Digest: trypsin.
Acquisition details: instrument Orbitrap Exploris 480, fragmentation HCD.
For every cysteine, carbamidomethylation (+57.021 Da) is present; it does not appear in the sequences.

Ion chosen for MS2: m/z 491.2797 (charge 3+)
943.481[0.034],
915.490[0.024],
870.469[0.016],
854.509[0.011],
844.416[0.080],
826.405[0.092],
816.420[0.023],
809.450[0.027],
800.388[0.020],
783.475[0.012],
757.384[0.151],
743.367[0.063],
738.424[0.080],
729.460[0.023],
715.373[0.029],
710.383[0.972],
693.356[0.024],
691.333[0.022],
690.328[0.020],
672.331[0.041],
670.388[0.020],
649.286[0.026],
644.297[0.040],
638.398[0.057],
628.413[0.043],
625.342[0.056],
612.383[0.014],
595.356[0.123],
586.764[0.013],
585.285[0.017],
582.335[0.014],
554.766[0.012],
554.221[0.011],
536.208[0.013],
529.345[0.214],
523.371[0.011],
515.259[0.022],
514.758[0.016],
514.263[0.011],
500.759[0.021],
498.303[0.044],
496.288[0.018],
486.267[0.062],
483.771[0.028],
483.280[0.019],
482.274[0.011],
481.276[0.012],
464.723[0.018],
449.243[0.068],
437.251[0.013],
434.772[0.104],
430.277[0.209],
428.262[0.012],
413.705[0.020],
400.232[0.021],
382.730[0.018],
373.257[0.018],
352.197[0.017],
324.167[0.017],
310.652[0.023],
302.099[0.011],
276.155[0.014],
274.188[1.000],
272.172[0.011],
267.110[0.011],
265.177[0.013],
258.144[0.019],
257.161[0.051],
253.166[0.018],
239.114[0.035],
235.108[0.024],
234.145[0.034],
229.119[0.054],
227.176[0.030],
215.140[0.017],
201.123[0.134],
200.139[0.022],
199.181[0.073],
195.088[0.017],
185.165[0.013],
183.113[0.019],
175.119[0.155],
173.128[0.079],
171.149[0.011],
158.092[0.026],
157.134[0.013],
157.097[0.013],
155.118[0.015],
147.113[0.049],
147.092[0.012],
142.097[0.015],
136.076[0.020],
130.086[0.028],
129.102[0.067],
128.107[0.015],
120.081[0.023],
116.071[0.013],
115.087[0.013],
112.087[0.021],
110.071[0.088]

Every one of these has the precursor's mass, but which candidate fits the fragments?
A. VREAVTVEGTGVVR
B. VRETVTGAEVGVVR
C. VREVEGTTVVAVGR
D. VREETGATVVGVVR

The answer is VREETGATVVGVVR, option D. A count of matched b and y ions gives 4 for A, 8 for B, 2 for C and 13 for D.

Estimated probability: 0.99
Explained peaks:
175.119 → y1
274.188 → y2
373.257 → y3
430.277 → y4
529.345 → y5
265.177 → y5++
628.413 → y6
729.460 → y7
514.263 → b4
672.331 → b6
743.367 → b7
844.416 → b8
943.481 → b9
158.092 → y1-NH3
257.161 → y2-NH3
783.475 → y8-NH3
120.081 → b2-NH3++
826.405 → b8-H2O
413.705 → b8-H2O++
486.267 → a4
715.373 → a7
816.420 → a8
915.490 → a9
112.087 → imm. R-NH3